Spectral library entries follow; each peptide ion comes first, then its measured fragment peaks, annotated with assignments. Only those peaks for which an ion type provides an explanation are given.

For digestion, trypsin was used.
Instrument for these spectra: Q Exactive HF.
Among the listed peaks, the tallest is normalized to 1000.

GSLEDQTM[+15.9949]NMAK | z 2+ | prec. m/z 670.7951
240.134 -> 1000 <b3-H2O>
954.404 -> 590 <y8>
890.411 -> 579 <y8-CH4SO>
129.102 -> 509 <y1-H2O>
147.113 -> 446 <y1>
463.232 -> 423 <y4>
215.138 -> 376 <internal-LE-CO>
1019.445 -> 333 <y9-CH4SO>
711.316 -> 306 <y6>
243.134 -> 304 <internal-LE>
218.150 -> 283 <y2>
647.311 -> 179 <y6-CH4SO>
201.123 -> 172 <y2-NH3>
1083.440 -> 166 <y9>
822.341 -> 142 <y7-NH3>
839.370 -> 138 <y7>
610.274 -> 135 <y5>
349.191 -> 126 <y3>
258.145 -> 121 <b3>
102.055 -> 115 <imm(E)>
130.085 -> 112 <y1-NH3>
546.266 -> 109 <y5-CH4SO>
145.061 -> 106 <b2>
How sure: 98%